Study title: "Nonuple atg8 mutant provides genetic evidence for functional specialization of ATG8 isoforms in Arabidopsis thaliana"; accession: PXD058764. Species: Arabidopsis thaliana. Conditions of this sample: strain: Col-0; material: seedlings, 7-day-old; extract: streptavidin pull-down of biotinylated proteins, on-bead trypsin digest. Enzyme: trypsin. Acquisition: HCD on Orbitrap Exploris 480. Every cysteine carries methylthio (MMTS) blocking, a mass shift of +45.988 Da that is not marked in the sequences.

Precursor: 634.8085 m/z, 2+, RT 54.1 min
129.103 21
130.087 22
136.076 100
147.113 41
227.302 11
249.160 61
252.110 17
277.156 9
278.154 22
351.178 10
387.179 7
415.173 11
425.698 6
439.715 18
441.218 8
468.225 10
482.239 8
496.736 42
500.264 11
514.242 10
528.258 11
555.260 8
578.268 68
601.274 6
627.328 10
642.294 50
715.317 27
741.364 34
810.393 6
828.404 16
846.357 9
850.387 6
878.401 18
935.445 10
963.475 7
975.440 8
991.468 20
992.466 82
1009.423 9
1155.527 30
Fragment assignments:
y1-H2O 129.103
y1-NH3 130.087
imm(Y) 136.076
y1 147.113
a2 249.160
GGH internal 252.110
b2 277.156
y2 278.154
GGHV internal 351.178
YGGH internal 415.173
y7^2 439.715
y3 441.218
y8^2 468.225
y9^2 496.736
a5 500.264
b5 528.258
y4 555.260
y10^2 578.268
b6 627.328
y5 642.294
y6 741.364
b8-H2O 810.393
b8 828.404
y8 935.445
a9 963.475
y9-NH3 975.440
b9 991.468
y9 992.466
y10 1155.527
Candidate: IYGGHVSNYMK
Certainty: 99%
Molecular formula: C57H85N15O16S; Precursor mass error: +0.4 ppm; Intensity explained: 87%; Cleavages seen: 10 of 10; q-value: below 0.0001; Precursor neutral mass: 1267.602 Da; Order taken from the database: none